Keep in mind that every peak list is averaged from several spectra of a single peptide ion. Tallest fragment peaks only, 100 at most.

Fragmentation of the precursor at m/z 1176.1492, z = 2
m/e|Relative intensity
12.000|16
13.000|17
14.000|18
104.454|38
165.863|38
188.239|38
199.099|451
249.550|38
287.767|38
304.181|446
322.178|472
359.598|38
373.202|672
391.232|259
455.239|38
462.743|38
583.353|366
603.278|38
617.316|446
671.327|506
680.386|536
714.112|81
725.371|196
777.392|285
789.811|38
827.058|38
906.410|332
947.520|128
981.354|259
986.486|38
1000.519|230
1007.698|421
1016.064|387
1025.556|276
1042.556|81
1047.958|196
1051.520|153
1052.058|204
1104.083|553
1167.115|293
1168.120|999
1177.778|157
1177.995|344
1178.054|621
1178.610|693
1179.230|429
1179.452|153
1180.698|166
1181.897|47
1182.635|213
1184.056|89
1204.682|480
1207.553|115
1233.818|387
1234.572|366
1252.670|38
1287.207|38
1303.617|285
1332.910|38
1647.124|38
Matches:
* HLAPFLPSHPVIPTGGFPLPEK: about even
Peak annotations: 1178.610: b11-18; 373.202: y3; 322.178: b3; 304.181: b3-18; 583.353: y5; 1167.115: precursor-18^2; 1025.556: y10-17; 1000.519: b9; 1042.556: y10

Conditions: The sample is from Zea mays. The data were collected using CID fragmentation.